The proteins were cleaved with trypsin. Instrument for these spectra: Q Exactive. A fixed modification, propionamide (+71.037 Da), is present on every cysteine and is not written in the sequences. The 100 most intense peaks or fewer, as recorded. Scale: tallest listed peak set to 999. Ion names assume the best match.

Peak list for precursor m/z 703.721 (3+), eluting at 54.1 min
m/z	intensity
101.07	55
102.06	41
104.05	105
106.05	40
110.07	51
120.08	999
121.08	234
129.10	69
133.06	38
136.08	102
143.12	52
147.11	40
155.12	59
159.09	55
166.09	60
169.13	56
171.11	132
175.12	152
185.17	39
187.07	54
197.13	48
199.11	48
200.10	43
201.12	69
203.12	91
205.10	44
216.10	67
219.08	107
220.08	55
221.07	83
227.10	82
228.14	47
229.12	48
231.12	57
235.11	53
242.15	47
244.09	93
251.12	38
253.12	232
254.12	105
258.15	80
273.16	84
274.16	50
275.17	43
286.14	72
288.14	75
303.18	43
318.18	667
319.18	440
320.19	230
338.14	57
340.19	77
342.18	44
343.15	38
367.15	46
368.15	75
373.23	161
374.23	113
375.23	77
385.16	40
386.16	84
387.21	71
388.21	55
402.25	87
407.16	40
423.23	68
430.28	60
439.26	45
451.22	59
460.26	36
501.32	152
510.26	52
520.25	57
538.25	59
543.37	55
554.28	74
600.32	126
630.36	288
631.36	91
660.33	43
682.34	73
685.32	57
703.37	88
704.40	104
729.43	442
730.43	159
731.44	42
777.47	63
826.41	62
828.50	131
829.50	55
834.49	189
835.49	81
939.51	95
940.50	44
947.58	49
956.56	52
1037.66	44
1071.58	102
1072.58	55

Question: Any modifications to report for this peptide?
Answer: No modification to report.

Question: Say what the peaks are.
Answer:
101.07,immonium Q
102.06,immonium E
104.05,immonium M
175.12,y1
203.12,a2
231.12,b2
242.15,int. GLA
288.14,b3
303.18,y2
340.19,int. PEL
402.25,y3
501.32,y4
554.28,int. PELVD
600.32,b6
630.36,y5
631.36,y5 iso1
682.34,int. PELVDQ
729.43,y6
730.43,y6 iso1
731.44,y6 iso2
826.41,b8
828.50,y7
829.50,y7 iso1
939.51,b9
956.56,y8
1071.58,y9
1072.58,y9 iso1

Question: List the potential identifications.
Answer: VMGLAQPELVDQVVEVVQR
Confidence: 0.99

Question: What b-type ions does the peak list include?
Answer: b2, b3, b6, b8 and b9.